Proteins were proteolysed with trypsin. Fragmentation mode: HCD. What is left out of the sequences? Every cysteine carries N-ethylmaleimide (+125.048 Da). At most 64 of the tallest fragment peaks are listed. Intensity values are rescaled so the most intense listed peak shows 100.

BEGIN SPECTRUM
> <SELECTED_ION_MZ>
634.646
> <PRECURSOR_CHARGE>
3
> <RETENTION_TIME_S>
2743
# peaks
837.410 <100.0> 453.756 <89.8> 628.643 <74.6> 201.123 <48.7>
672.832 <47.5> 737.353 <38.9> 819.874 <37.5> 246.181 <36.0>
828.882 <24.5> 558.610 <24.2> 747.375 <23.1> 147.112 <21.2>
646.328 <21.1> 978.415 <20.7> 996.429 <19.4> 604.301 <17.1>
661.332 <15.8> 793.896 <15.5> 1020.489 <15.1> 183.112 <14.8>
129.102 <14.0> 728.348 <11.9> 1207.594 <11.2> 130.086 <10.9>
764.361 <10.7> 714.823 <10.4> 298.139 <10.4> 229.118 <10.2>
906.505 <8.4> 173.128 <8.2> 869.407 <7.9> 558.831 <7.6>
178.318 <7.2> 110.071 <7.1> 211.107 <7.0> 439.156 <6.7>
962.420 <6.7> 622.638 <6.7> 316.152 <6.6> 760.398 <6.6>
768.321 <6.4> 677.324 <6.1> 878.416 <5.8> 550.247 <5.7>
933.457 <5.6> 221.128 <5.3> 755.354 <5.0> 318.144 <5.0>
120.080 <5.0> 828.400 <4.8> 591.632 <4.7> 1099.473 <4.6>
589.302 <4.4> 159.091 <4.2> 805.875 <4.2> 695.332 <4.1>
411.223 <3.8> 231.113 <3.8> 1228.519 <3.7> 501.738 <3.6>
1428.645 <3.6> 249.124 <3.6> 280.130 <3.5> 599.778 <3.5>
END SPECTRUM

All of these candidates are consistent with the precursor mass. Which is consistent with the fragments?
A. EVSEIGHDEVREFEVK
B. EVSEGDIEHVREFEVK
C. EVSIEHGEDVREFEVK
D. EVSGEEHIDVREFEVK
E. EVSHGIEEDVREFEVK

EVSIEHGEDVREFEVK, labeled C.

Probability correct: 0.99
Fragment assignments:
- 147.112: y1+
- 246.181: y2+
- 906.505: y7+
- 453.756: y7++
- 1207.594: y10+
- 604.301: y10++
- 672.832: y11++
- 737.353: y12++
- 793.896: y13++
- 837.410: y14++
- 558.610: y14+++
- 591.632: y15+++
- 229.118: b2+
- 316.152: b3+
- 695.332: b6+
- 996.429: b9+
- 764.361: b13++
- 828.882: b14++
- 878.416: b15++
- 129.102: y1-H2O+
- 130.086: y1-NH3+
- 728.348: y12-H2O++
- 828.400: y14-H2O++
- 211.107: b2-H2O+
- 298.139: b3-H2O+
- 411.223: b4-H2O+
- 677.324: b6-H2O+
- 978.415: b9-H2O+
- 755.354: b13-H2O++
- 819.874: b14-H2O++
- 869.407: b15-H2O++
- 201.123: a2+
- 628.643: precursor-H2O+++
- 439.156: int. HGED
- 110.071: immonium H
- 120.080: immonium F